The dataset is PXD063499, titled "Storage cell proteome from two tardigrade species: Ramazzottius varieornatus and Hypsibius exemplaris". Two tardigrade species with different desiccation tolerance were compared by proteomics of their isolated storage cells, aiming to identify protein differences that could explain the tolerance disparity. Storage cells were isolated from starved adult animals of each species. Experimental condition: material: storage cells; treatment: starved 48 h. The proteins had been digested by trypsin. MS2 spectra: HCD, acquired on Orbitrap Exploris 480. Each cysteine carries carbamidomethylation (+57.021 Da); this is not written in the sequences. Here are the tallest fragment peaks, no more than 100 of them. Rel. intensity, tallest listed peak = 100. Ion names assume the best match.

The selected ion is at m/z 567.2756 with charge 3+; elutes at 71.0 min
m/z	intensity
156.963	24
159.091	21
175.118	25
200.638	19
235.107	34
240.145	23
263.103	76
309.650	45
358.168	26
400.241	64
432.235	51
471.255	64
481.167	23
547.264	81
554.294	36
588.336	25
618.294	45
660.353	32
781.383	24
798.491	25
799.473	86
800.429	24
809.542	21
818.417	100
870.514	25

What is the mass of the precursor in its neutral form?
By the relation M = (m/z − 1.00728) × 3, M is 1698.805 Da.

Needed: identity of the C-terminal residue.
R, that is, arginine.

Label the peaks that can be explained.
{"y1": 175.118, "y3": 432.235, "y4": 547.264, "y5": 660.353, "y7": 818.417, "b4": 358.168, "b5": 471.255, "b6": 618.294, "b6++": 309.650, "b6-CH4SO": 554.294, "imm(W)": 159.091}

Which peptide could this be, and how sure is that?
KGGDIM(ox)YTGTLDAWR [0.99]

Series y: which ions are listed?
y1, y3, y4, y5 and y7.

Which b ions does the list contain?
b4, b5 and b6.

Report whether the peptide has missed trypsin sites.
Missed after K1; count 1.